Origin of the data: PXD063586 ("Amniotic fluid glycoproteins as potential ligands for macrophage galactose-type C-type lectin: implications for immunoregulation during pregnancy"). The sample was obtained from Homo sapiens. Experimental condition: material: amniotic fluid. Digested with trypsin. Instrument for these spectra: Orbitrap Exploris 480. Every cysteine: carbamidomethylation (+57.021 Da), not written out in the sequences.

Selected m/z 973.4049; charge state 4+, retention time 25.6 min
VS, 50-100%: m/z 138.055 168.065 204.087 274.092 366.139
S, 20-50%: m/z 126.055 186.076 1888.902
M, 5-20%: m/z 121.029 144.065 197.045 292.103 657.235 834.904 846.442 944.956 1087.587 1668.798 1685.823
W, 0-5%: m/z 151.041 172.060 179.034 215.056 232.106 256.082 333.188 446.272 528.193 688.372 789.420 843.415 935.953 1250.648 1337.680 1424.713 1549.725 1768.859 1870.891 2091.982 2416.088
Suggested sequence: FN(+2204.77)SSYLQGTNQITGR
Probability: 90%
Modifications: an N-glycan of composition HexNAc4Hex5NeuAc2 on N2
Monoisotopic mass: 3889.5893 Da
Share of listed intensity explained: 87%
Bonds covered: 9 of 14
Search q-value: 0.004
Protein match: Apolipoprotein B-100 (APOB, P04114)
Observed mass: 3889.590 Da
Assignments:
138.055,oxonium HexNAc fragment
144.065,oxonium HexNAc fragment
168.065,oxonium HexNAc-2H2O
186.076,oxonium HexNAc-H2O
204.087,oxonium HexNAc
274.092,oxonium NeuAc-H2O
292.103,oxonium NeuAc
333.188,y3
366.139,oxonium HexHexNAc
446.272,y4
528.193,oxonium Hex2HexNAc
657.235,oxonium HexHexNAcNeuAc
688.372,y6
789.420,y7
843.415,Y0++
846.442,y8
944.956,Y1++
1087.587,y10
1250.648,y11
1337.680,y12
1424.713,y13
1685.823,Y0
1888.902,Y1
2091.982,Y2
2416.088,Y4